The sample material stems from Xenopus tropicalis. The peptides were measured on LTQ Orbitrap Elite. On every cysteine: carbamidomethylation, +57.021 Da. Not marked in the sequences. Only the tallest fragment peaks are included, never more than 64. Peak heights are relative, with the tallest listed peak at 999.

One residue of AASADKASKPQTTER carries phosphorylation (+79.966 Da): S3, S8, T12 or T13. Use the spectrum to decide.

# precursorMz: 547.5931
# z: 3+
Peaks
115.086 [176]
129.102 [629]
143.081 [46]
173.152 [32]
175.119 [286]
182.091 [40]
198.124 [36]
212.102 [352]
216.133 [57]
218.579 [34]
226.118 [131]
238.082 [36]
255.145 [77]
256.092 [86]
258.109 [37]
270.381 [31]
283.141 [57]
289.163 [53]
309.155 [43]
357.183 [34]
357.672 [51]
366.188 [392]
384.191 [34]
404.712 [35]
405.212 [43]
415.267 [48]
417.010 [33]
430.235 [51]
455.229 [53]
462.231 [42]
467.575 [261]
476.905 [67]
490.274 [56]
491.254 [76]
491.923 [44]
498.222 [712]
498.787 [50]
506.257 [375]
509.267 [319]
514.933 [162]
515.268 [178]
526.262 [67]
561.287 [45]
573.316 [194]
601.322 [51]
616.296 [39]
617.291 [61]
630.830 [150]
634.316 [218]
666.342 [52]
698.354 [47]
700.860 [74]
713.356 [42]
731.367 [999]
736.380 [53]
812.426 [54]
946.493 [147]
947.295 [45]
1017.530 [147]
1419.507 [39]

S3 bears the modification, and the peptide is AAS[Phospho]ADKASKPQTTER. Ion(s) y9^2 at 509.267, y10^2 at 573.316 and y11^2 at 630.830: match for S3, no match for S8. A fit to y6^2 at 366.188, y4 at 506.257 and y6 at 731.367 is obtained with S3 and not with T12. S3 accounts for y6^2 at 366.188, y4 at 506.257 and y6 at 731.367, which T13 cannot do.

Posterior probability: 99%
Ion assignments:
mz,ion
115.09,a2
143.08,b2
175.12,y1
198.12,int(PQ-CO)
212.10,b3-H3PO4
216.13,int(SK)
226.12,int(PQ)
283.14,b4-H3PO4
357.18,y6-H2O^2
357.67,y6-NH3^2
366.19,y6^2
405.21,y3
415.27,int(KASK)
430.24,y7^2
506.26,y4
509.27,y9^2
514.93,prec-H3PO4^3
515.27,prec-H3PO4^3 iso1
526.26,b6-H3PO4
573.32,y10^2
617.29,y5-NH3
630.83,y11^2
634.32,y5
666.34,y12^2
700.86,y13-H3PO4^2
713.36,y6-H2O
731.37,y6
736.38,y14-H3PO4^2
812.43,b9-H3PO4
946.49,y8
1017.53,y9